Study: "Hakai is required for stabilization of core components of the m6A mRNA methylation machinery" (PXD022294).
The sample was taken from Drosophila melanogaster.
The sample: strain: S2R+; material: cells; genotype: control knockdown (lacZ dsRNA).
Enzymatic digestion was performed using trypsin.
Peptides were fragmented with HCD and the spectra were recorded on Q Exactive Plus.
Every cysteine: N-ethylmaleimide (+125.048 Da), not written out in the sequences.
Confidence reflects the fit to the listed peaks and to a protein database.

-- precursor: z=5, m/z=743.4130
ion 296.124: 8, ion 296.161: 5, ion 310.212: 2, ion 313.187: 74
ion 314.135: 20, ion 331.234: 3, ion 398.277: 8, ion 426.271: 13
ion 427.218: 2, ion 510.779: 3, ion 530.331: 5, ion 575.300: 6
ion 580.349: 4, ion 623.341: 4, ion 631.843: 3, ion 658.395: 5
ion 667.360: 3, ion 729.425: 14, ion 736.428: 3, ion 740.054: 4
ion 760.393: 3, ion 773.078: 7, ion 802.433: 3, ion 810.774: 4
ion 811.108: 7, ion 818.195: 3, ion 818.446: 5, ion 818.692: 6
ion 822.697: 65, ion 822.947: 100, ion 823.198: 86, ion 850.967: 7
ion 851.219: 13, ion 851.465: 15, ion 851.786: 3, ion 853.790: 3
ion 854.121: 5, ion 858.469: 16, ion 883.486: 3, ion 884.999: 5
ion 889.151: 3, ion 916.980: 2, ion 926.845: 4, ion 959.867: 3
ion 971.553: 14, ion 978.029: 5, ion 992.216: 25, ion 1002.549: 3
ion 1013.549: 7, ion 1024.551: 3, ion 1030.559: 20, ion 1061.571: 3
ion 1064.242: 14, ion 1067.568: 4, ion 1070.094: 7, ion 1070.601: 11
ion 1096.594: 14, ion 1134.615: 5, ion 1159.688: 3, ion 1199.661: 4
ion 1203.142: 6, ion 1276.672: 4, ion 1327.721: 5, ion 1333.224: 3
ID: AQLIPTDPVLIFHELAADNKAKQEVLEAQAQLAK
Conf.: 99%
Alternatives: none in contention
Modifications: none
Calculated mass: 3712.0200 Da
Error: +2.3 ppm
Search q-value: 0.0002
Protein match: Isoleucine--tRNA ligase, cytoplasmic (IleRS, Q8MSW0)
Precursor neutral mass: 3712.029 Da
Residues whose order the peaks leave open: A1-L3, A17-D18, N19-K22, E24-V25, A30-Q31, L32-K34
Interpreted peaks:
ion 296.124: 8 = int PTD-H2O, ion 296.161: 5 = b3-NH3, ion 310.212: 2 = int PVL, ion 313.187: 74 = b3
ion 314.135: 20 = int PTD, ion 331.234: 3 = y3, ion 398.277: 8 = a4, ion 426.271: 13 = b4
ion 427.218: 2 = int IPTD, ion 510.779: 3 = ?, ion 530.331: 5 = y5, ion 575.300: 6 = ?
ion 580.349: 4 = ?, ion 623.341: 4 = int PTDPVL, ion 631.843: 3 = ?, ion 658.395: 5 = y6
ion 667.360: 3 = ?, ion 729.425: 14 = y7, ion 736.428: 3 = ?, ion 740.054: 4 = ?
ion 760.393: 3 = ?, ion 773.078: 7 = ?, ion 802.433: 3 = y22+++, ion 810.774: 4 = ?
ion 811.108: 7 = ?, ion 818.195: 3 = ?, ion 818.446: 5 = b8-H2O, ion 818.692: 6 = ?
ion 822.697: 65 = ?, ion 822.947: 100 = ?, ion 823.198: 86 = ?, ion 850.967: 7 = ?
ion 851.219: 13 = ?, ion 851.465: 15 = ?, ion 851.786: 3 = ?, ion 853.790: 3 = ?
ion 854.121: 5 = ?, ion 858.469: 16 = y8, ion 883.486: 3 = ?, ion 884.999: 5 = y16++
ion 889.151: 3 = y24+++, ion 916.980: 2 = ?, ion 926.845: 4 = y25+++, ion 959.867: 3 = y26+++
ion 971.553: 14 = y9, ion 978.029: 5 = y18++, ion 992.216: 25 = y27+++, ion 1002.549: 3 = ?
ion 1013.549: 7 = y19++, ion 1024.551: 3 = ?, ion 1030.559: 20 = y28+++, ion 1061.571: 3 = y20-NH3++
ion 1064.242: 14 = y29+++, ion 1067.568: 4 = ?, ion 1070.094: 7 = y20++, ion 1070.601: 11 = y20++ M+1
ion 1096.594: 14 = y30+++, ion 1134.615: 5 = y21++, ion 1159.688: 3 = ?, ion 1199.661: 4 = y11
ion 1203.142: 6 = y22++, ion 1276.672: 4 = y23++, ion 1327.721: 5 = y12, ion 1333.224: 3 = y24++